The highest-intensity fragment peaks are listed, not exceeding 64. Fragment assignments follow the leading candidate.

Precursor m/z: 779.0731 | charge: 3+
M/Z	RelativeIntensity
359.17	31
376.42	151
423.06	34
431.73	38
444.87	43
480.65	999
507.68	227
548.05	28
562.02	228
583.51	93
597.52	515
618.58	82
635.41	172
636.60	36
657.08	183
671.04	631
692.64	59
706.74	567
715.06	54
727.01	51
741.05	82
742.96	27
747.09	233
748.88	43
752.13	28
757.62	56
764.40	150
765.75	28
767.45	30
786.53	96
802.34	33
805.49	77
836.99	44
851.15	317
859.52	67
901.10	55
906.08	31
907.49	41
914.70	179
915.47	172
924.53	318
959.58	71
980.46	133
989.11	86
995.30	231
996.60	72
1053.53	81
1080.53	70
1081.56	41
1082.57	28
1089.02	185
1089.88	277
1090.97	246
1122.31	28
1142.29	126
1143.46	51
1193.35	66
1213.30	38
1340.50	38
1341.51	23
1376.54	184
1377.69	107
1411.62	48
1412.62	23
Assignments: [(376.42, "y1"), (480.65, "b4(2+)"), (562.02, "b5(2+)"), (597.52, "b6(2+)"), (635.41, "y3"), (636.60, "y3 M+1"), (671.04, "b7(2+)"), (706.74, "b8(2+)"), (764.40, "y4"), (786.53, "b9(2+)"), (851.15, "b10(2+)"), (907.49, "y5-17"), (924.53, "y5"), (959.58, "b4"), (989.11, "y12(2+)"), (995.30, "y6"), (1376.54, "y9"), (1377.69, "y9 M+1"), (1411.62, "b8"), (1412.62, "b8 M+1")]
Top hit: (tmt)-EK(tmt)QDYAFAC(cam)EQMK(tmt)
Est. probability: 99%
Mods: a TMT 6/10/11-plex tag on the N-terminus, a TMT 6/10/11-plex tag on K2, carbamidomethylation on C9 and a TMT 6/10/11-plex tag on K13
Bonds covered: 9 of 12
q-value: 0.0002
Species: Homo sapiens

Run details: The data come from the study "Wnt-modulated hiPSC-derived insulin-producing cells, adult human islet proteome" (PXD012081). Taxon: Homo sapiens. Enzyme used for proteolysis: trypsin. Acquired on Orbitrap Fusion with CID. Low-resolution MS/MS; allow 0.5 m/z on fragment masses.